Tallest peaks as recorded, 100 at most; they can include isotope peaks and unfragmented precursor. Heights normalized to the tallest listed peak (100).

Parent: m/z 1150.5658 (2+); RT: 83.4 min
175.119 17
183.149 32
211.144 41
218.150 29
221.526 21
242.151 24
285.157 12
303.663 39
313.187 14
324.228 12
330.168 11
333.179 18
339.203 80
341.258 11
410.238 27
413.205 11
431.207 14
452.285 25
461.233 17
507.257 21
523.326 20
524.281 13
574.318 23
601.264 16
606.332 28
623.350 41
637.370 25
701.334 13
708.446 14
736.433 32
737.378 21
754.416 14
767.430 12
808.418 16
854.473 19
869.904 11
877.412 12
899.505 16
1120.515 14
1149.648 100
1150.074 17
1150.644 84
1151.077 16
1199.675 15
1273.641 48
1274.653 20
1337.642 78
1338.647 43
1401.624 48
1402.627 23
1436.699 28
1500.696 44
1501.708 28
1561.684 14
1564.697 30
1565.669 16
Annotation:
ion	m/z
y2+ +AK	218.150
y3+ +D	333.179
y4+ +Q	461.233
y5+ +I	574.318
y6+ +Y	737.378
y7+ +A	808.418
y12+	1401.624
y12++	701.334
y13+ +Y	1564.697
b2+ +LP	211.144
b3+ +L	324.228
b4+ +Q	452.285
b5+ +A	523.326
b6+ +N	637.370
b7+ +V	736.433
b8+ +Y	899.505
y12-CH4SO+	1337.642
y13-CH4SO+	1500.696
a2+	183.149
internal-ANV	285.157
internal-LQA	313.187
internal-PLQ	339.203
internal-PLQA	410.238
internal-PLQAN	524.281
internal-PLQANV	623.350
y12-CH4SO+ iso1	1338.647
y12+ iso1	1402.627
y13-CH4SO+ iso1	1501.708
Rank 1: LPLQANVYPM(ox)TTM(ox)AYIQDAK
How sure: 99%
Bond coverage: 13 of 19; Source protein: Alpha-mannosidase 2 (MAN2A1, Q16706); Location: 910-929; Residues whose order the peaks leave open: L1-P2, P9-M13, A19-K20

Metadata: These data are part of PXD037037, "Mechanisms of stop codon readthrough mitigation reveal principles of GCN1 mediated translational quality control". Species listed for the study: Caenorhabditis elegans and Homo sapiens. Proteins were proteolysed with trypsin. The instrument was Q Exactive HF, and the fragmentation method was HCD.